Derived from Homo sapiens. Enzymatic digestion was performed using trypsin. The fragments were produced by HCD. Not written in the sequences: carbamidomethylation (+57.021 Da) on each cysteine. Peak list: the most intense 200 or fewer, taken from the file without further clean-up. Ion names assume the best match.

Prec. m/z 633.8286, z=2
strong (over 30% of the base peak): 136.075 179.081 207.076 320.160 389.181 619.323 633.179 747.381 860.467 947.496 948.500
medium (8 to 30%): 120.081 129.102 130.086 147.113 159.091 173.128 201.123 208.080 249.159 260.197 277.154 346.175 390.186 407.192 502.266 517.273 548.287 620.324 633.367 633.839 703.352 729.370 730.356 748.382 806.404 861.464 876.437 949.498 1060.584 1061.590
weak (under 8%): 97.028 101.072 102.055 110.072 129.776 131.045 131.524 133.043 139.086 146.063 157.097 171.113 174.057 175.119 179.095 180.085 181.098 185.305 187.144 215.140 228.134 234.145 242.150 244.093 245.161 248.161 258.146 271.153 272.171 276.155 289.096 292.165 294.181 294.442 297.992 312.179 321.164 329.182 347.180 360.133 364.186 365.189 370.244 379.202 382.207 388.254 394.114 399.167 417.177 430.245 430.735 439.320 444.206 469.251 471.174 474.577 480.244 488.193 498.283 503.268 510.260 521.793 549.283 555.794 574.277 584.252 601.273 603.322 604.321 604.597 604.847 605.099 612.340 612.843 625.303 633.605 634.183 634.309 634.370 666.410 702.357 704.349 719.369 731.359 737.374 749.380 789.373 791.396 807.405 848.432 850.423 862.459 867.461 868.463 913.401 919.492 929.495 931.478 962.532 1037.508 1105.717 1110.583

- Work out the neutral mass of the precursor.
  Take the m/z, subtract 1.00728, multiply what remains by 2, and you get 1265.643 Da.

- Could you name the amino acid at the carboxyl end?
  K (lysine).

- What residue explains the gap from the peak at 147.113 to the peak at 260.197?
  The interval measures 113.084 and matches leucine or isoleucine (L/I), residue mass 113.084.

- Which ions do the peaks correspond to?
  101.072 imm Q
129.102 y1-H2O
130.086 y1-NH3
133.043 imm C(cam)
136.075 imm Y
147.113 y1
173.128 internal LS-CO
179.081 a1
180.085 a1 iso1
201.123 internal LS
207.076 b1
208.080 b1 iso1
242.150 internal IQ
260.197 y2
289.096 internal CQ
292.165 a2
320.160 b2
321.164 b2 iso1
329.182 internal SIQ
360.133 internal QAC
370.244 y3-H2O
379.202 a3
388.254 y3
389.181 b3-H2O
390.186 b3-H2O iso1
407.192 b3
430.735 y7 2+
488.193 internal QACQ
502.266 b4-H2O
503.268 b4-H2O iso1
521.793 y9-H2O 2+
548.287 y4
619.323 y5
620.324 y5 iso1
719.369 b6
730.356 y6-NH3
731.359 y6-NH3 iso1
747.381 y6
748.382 y6 iso1
749.380 y6 iso2
860.467 y7
861.464 y7 iso1
929.495 y8-H2O
947.496 y8
948.500 y8 iso1
949.498 y8 iso2
1060.584 y9
1061.590 y9 iso1

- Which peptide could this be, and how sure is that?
  #1 [+43.0058]-YLSIQACQIK | very strong

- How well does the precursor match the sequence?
  The theoretical m/z is 633.8292, which gives an error of -0.9 ppm.

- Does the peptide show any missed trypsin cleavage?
  Missed cleavages: none.